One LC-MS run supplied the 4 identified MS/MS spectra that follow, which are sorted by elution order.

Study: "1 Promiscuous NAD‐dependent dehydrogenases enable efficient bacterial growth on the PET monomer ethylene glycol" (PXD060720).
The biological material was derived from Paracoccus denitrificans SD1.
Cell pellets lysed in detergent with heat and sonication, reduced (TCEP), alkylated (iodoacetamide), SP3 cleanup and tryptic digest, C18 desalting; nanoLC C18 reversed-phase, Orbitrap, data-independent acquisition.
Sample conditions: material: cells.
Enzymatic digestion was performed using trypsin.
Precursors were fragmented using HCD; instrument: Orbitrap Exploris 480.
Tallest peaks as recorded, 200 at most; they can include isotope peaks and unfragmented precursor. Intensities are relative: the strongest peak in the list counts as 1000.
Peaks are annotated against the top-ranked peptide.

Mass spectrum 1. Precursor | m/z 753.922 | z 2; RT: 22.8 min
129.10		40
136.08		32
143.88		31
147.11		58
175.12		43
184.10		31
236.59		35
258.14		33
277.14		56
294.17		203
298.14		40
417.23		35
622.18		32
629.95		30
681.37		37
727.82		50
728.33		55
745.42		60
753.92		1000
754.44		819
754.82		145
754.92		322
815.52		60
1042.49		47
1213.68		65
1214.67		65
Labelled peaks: 753.92 = precursor++, 294.17 = b2, 1214.67 = b11-NH3, 1213.68 = y11, 745.42 = precursor-NH3++, 815.52 = b7, 147.11 = y1, 277.14 = b2-NH3, 129.10 = y1-H2O, 258.14 = y2-H2O
Peptide: HRPVVIITSNNEK - 90%
Stretches of unproven order: H1-R2, P3-I7, T8-E12

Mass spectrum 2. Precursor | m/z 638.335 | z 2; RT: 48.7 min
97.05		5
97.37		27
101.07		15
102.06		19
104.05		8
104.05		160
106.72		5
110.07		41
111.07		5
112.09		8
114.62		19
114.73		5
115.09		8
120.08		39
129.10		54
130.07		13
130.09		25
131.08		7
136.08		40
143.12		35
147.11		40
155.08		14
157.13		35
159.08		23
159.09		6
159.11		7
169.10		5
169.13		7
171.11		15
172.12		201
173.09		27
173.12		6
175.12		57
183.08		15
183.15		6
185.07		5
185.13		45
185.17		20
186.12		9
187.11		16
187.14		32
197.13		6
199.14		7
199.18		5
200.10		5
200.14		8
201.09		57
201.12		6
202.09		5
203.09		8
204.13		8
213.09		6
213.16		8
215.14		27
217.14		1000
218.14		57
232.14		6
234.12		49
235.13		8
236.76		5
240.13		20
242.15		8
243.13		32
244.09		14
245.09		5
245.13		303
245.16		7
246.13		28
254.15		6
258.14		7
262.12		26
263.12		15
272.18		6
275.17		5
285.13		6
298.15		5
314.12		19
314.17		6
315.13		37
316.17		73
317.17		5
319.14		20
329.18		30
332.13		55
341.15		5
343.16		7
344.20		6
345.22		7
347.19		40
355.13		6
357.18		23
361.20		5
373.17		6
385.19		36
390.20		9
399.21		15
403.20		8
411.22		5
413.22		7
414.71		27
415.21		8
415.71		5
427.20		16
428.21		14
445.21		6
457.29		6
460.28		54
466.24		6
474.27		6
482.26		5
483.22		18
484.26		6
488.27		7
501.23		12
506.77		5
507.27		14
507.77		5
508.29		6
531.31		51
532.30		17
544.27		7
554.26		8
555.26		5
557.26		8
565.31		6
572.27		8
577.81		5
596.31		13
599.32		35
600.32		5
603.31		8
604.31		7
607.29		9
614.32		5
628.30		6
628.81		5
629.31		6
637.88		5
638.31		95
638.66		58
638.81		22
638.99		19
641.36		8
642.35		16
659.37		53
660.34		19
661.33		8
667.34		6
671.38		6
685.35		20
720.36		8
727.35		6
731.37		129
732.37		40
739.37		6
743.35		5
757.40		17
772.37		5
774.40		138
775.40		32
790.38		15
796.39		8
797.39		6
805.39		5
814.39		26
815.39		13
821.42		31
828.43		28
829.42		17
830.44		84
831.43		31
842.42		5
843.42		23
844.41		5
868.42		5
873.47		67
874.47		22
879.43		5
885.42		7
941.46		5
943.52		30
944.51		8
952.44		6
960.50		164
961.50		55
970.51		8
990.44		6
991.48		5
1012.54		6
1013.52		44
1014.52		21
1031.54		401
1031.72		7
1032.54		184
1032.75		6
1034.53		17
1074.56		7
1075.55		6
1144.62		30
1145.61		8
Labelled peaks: 217.14 = a2, 1031.54 = y10, 245.13 = b2, 1032.54 = y10 iso1, 960.50 = y9, 104.05 = M immonium, 774.40 = y7, 316.17 = b3, 873.47 = y8, 218.14 = a2 iso1, 961.50 = y9 iso1, 460.28 = y4, 129.10 = y1-H2O, 659.37 = y6, 185.13 = internal-IA, 1013.52 = y10-H2O, 347.19 = y3, 147.11 = y1, 315.13 = internal-DQA, 385.19 = b4-H2O, 157.13 = internal-IA-CO, 775.40 = y7 iso1, 243.13 = internal-LE, 329.18 = y3-H2O, 1144.62 = y11, 246.13 = b2 iso1, 215.14 = internal-LE-CO, 130.09 = y1-NH3, 159.08 = internal-AS, 874.47 = y8 iso1, 240.13 = internal-ASV-H2O, 102.06 = E immonium, 187.11 = internal-SV, 642.35 = y6-NH3, 101.07 = Q immonium, 428.21 = internal-DQAL, 244.09 = internal-DQ, 507.27 = y10-H2O++, 403.20 = b4, 200.14 = y2-H2O, 641.36 = y6-H2O, 258.14 = internal-ASV, 159.11 = internal-SV-CO, 131.08 = internal-AS-CO, 343.16 = internal-VDQ, 314.17 = internal-ALE, 727.35 = b7-H2O, 373.17 = internal-ASVD, 201.12 = y2-NH3, 484.26 = b5-H2O, 245.09 = internal-DQ iso1, 169.10 = internal-SV-H2O, 507.77 = y10-H2O++ iso1, 298.15 = b3-H2O, 200.10 = internal-QA, 317.17 = b3 iso1
Peptide: MIASVDQALEAK - 99%
Stretches of unproven order: Q7-A8, E10-A11
Likely interfering peptide: EAMLVAEGEIGR/2 at m/z 637.82, with 175.12 = y1, 201.09 = b2, 232.14 = y2, 332.13 = b3, 345.22 = y3, 445.21 = b4, 474.27 = y4, 731.37 = y7, 830.44 = y8, 943.52 = y9, 1074.56 = y10

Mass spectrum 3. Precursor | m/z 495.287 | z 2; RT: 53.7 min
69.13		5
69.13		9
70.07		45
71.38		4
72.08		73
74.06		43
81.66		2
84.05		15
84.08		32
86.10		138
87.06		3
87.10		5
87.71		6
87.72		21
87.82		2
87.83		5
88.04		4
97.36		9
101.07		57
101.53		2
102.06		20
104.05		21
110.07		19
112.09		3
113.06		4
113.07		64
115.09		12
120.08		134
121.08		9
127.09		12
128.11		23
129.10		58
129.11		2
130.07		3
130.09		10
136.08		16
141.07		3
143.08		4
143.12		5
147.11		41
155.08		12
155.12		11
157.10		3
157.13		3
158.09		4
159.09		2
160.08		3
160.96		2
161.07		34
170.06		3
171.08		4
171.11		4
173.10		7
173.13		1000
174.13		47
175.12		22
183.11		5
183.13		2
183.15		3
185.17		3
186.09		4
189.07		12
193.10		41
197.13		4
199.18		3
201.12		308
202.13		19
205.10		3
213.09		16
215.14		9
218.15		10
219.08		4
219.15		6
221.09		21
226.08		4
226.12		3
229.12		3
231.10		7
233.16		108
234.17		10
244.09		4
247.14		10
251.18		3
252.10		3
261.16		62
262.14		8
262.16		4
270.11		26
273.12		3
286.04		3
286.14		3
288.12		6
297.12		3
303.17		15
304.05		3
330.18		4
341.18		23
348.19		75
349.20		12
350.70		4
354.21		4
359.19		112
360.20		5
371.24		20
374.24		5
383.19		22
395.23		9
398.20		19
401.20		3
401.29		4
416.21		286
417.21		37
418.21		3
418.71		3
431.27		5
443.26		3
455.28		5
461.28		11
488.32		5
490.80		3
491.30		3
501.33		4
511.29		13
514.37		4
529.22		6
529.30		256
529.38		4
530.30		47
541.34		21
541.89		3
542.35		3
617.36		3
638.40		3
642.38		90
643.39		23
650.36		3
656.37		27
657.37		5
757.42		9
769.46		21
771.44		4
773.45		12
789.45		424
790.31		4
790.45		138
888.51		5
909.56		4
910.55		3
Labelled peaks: 173.13 = a2, 789.45 = y7, 201.12 = b2, 416.21 = y4, 529.30 = y5, 86.10 = L/I immonium, 790.45 = y7 iso1, 120.08 = F immonium, 359.19 = y3, 233.16 = internal-FI-CO, 642.38 = y6, 348.19 = b3, 72.08 = V immonium, 261.16 = internal-FI, 129.10 = y1-H2O, 530.30 = y5 iso1, 174.13 = a2 iso1, 70.07 = P immonium, 74.06 = a1, 147.11 = y1, 417.21 = y4 iso1, 84.08 = K-NH3 immonium, 270.11 = internal-GPD, 643.39 = y6 iso1, 341.18 = y3-H2O, 383.19 = internal-IGPD, 202.13 = b2 iso1, 398.20 = y4-H2O, 213.09 = internal-PD, 511.29 = y5-H2O, 155.08 = internal-GP, 127.09 = internal-GP-CO, 349.20 = b3 iso1, 461.28 = b4, 234.17 = internal-FI-CO iso1, 130.09 = y1-NH3, 247.14 = internal-VF, 121.08 = F immonium iso1, 395.23 = y7++, 262.14 = y2, 219.15 = internal-VF-CO, 431.27 = internal-FIIG, 183.11 = b2-H2O, 360.20 = y3 iso1, 374.24 = internal-FII, 143.12 = internal-IG-CO, 87.10 = L/I immonium iso1, 888.51 = y8, 262.16 = internal-FI iso1, 171.11 = internal-IG, 771.44 = y7-H2O, 330.18 = b3-H2O, 88.04 = D immonium, 443.26 = b4-H2O
Peptide: TVFIIGPDK - 99%
Stretches of unproven order: none
Likely interfering peptide: GYLDGIPVR/2 at m/z 495.27, with 175.12 = y1, 221.09 = b2, 371.24 = y3, 541.34 = y5, 656.37 = y6, 769.46 = y7

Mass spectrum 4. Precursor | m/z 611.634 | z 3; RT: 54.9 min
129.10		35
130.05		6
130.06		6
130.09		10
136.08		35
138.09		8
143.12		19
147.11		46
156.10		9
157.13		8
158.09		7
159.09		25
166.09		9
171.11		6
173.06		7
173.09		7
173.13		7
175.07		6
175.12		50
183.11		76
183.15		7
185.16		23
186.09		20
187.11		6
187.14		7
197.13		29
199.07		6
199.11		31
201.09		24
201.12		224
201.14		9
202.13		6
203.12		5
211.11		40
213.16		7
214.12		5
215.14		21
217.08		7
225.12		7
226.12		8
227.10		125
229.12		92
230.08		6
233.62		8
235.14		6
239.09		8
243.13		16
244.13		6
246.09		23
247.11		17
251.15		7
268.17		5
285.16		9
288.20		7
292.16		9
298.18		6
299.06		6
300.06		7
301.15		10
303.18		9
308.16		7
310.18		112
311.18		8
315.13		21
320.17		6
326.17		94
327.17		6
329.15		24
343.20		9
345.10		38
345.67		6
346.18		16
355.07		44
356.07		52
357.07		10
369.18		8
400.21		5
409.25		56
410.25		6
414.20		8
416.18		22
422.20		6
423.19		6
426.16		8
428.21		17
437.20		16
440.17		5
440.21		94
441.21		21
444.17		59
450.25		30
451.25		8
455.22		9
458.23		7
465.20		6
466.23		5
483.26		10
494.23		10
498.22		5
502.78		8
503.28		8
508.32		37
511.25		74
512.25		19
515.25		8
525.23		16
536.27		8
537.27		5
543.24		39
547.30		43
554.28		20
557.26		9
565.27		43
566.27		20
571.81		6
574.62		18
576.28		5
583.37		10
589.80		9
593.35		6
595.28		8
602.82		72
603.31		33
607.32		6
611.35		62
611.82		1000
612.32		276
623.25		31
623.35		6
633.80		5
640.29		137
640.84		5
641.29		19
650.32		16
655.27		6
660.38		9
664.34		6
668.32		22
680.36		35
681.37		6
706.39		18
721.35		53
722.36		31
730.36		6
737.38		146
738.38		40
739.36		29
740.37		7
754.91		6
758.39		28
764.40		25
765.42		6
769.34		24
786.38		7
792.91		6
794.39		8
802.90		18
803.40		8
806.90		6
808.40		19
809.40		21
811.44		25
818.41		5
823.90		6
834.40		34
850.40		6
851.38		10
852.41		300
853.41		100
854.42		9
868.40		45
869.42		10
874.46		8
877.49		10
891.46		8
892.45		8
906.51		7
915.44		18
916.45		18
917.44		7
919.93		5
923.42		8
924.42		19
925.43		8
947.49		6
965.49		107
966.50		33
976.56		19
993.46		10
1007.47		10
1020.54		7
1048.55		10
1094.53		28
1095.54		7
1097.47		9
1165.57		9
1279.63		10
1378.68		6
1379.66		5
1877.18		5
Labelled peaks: 852.41 = y8, 201.12 = a2, 737.38 = y7, 640.29 = internal-PEVNAE, 227.10 = internal-PE, 310.18 = y2, 965.49 = y9, 853.41 = y8 iso1, 440.21 = internal-PEVN, 326.17 = b3, 229.12 = b2, 511.25 = internal-PEVNA, 409.25 = y3, 721.35 = b7-H2O, 147.11 = y1, 868.40 = b8, 738.38 = y7 iso1, 211.11 = b2-H2O, 345.10 = internal-DGGD, 508.32 = y4, 129.10 = y1-H2O, 136.08 = Y immonium, 680.36 = y6, 834.40 = y8-H2O, 966.50 = y9 iso1, 199.11 = internal-PE-CO, 722.36 = b7-H2O iso1, 197.13 = internal-VP, 739.36 = b7, 1094.53 = y10, 201.09 = internal-AE, 329.15 = internal-GGDV, 668.32 = b6, 315.13 = internal-NAE, 441.21 = internal-PEVN iso1, 215.14 = internal-EI-CO, 186.09 = internal-NA, 554.28 = b5, 641.29 = internal-PEVNAE iso1, 802.90 = y15++, 428.21 = internal-NAEI, 243.13 = internal-EI, 650.32 = b6-H2O, 437.20 = b4-H2O, 130.09 = y1-NH3, 1279.63 = y12, 483.26 = y9++, 851.38 = b8-NH3, 455.22 = b4, 292.16 = y2-H2O, 854.42 = y8 iso2, 1165.57 = y11, 285.16 = internal-VNA, 414.20 = internal-EVNA, 803.40 = y15++ iso1, 536.27 = b5-H2O, 794.39 = y15-NH3++, 311.18 = y2 iso1, 173.06 = internal-DG, 308.16 = b3-H2O, 225.12 = internal-EI-H2O, 158.09 = internal-NA-CO, 1095.54 = y10 iso1, 740.37 = b7 iso1, 173.09 = internal-AE-CO, 947.49 = y9-H2O, 850.40 = b8-H2O, 298.18 = a3, 681.37 = y6 iso1, 230.08 = internal-DGG, 327.17 = b3 iso1, 410.25 = y3 iso1, 202.13 = a2 iso1, 1378.68 = y13, 214.12 = internal-VN, 537.27 = b5-H2O iso1
Peptide: EVPEVNAEIDGGDVVYK - 99%
Stretches of unproven order: E1-V2, G12-D13